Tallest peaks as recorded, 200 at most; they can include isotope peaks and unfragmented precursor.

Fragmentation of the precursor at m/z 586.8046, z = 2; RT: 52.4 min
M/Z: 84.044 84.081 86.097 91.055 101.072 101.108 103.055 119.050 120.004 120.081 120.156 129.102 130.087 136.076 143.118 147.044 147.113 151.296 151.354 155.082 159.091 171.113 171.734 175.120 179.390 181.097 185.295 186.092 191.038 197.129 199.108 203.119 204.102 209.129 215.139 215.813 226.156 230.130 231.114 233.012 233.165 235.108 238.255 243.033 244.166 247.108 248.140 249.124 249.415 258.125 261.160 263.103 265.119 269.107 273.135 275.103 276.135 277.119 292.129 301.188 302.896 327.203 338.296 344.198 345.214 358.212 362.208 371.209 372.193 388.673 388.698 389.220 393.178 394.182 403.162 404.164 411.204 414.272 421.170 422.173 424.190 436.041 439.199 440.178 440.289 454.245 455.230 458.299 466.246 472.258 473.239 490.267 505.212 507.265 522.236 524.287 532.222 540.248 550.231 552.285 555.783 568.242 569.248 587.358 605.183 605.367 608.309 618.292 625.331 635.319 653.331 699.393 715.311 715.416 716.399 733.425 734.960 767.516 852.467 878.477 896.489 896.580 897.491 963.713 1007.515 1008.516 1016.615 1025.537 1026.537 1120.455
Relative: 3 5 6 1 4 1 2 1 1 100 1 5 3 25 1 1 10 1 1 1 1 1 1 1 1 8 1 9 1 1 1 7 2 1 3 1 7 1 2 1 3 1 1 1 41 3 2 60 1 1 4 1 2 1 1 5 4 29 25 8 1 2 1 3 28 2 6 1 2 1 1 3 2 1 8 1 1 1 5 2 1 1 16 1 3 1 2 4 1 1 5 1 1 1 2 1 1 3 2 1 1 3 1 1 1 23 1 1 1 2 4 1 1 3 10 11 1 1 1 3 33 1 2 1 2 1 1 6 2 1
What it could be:
#1 FEYQFITPK: 0.99
Modifications: none; Elemental formula: C58H81N11O15; Monoisotopic mass: 1171.5914 Da; Mass error: +2.8 ppm; Matched intensity: 85%; Backbone bonds with an ion: 8 of 8; From protein: Lipoprotein (FUT82_13940, A0A0B7GWM5); Location: 142-150; Neutral mass: 1171.595 Da
Assignments: 84.044 (imm(E-H2O)), 84.081 (imm(K-NH3)), 86.097 (imm(L/I)), 101.072 (imm(Q)), 101.108 (imm(K)), 120.081 (imm(F)), 129.102 (y1-H2O), 130.087 (y1-NH3), 136.076 (imm(Y)), 147.113 (y1), 171.113 (int. TP-CO), 181.097 (int. TP-H2O), 197.129 (int. IT-H2O), 199.108 (int. TP), 215.139 (int. IT), 226.156 (y2-H2O), 233.165 (int. FI-CO), 244.166 (y2), 248.140 (int. QF-CO), 249.124 (a2), 261.160 (int. FI), 276.135 (int. QF), 277.119 (b2), 292.129 (int. YQ), 327.203 (y3-H2O), 344.198 (int. FIT-H2O), 345.214 (y3), 358.212 (y6-H2O^2), 362.208 (int. FIT), 389.220 (int. QFI), 403.162 (int. EYQ-H2O), 404.164 (int. EYQ-H2O+i), 421.170 (int. EYQ), 422.173 (int. EYQ+i), 439.199 (int. YQF), 440.178 (b3), 440.289 (y4-H2O), 458.299 (y4), 490.267 (int. QFIT), 540.248 (a4), 550.231 (b4-H2O), 552.285 (int. YQFI), 568.242 (b4), 569.248 (b4+i), 605.367 (y5), 715.311 (b5), 715.416 (y6-H2O), 716.399 (y6-NH3), 733.425 (y6), 878.477 (y7-H2O), 896.489 (y7), 897.491 (y7+i), 1007.515 (y8-H2O), 1008.516 (y8-H2O+i), 1025.537 (y8), 1026.537 (y8+i)

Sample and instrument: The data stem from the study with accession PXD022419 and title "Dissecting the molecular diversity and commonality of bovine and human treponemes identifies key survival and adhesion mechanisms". Experimental condition: organism: Treponema phagedenis; material: cell pellet. Digestion was done with trypsin. Instrument used: Q Exactive.